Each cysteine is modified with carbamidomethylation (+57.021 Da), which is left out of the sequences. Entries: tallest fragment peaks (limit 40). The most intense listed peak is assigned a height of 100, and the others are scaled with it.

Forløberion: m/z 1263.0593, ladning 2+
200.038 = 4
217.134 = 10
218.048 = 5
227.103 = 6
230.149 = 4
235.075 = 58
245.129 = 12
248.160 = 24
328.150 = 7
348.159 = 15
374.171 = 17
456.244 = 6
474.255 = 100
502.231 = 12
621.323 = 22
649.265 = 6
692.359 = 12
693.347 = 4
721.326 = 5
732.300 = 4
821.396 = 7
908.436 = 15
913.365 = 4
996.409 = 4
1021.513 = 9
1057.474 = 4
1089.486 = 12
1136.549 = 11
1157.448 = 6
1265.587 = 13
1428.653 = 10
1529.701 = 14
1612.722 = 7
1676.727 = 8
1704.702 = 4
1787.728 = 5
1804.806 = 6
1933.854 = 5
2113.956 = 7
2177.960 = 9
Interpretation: SM[Oxidation]IPFEQM[Oxidation]TYEDLSEAFPETK (prob. 0.99)
PTMs: oxidation on M2 and oxidation on M8
Calculated mass: 2524.1026 Da
Precursor mass error: +0.6 ppm
Bonds covered: 16 of 20
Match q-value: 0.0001
Order taken from the database: S1-M2, P4-F5, P18-E19, T20-K21
Peaks accounted for:
200.038 = 4 [?]
217.134 = 10 [int(PF-CO)]
218.048 = 5 [?]
227.103 = 6 [int(PE)]
230.149 = 4 [y2-H2O]
235.075 = 58 [b2]
245.129 = 12 [int(PF)]
248.160 = 24 [y2]
328.150 = 7 [int(PET)]
348.159 = 15 [b3]
374.171 = 17 [int(PFE)]
456.244 = 6 [y4-H2O]
474.255 = 100 [y4]
502.231 = 12 [int(PFEQ)]
621.323 = 22 [y5]
649.265 = 6 [int(PFEQM[Oxidation])]
692.359 = 12 [y6]
693.347 = 4 [?]
721.326 = 5 [b6]
732.300 = 4 [?]
821.396 = 7 [y7]
908.436 = 15 [y8]
913.365 = 4 [?]
996.409 = 4 [b8]
1021.513 = 9 [y9]
1057.474 = 4 [?]
1089.486 = 12 [y18++]
1136.549 = 11 [y10]
1157.448 = 6 [?]
1265.587 = 13 [y11]
1428.653 = 10 [y12]
1529.701 = 14 [y13]
1612.722 = 7 [?]
1676.727 = 8 [y14]
1704.702 = 4 [b14]
1787.728 = 5 [?]
1804.806 = 6 [y15]
1933.854 = 5 [y16]
2113.956 = 7 [y18-CH4SO]
2177.960 = 9 [y18]

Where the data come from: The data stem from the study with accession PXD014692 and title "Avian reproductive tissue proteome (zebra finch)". The sample comes from Taeniopygia guttata. Enzymatic digestion was performed using trypsin. Instrument: Q Exactive (fragmentation by HCD).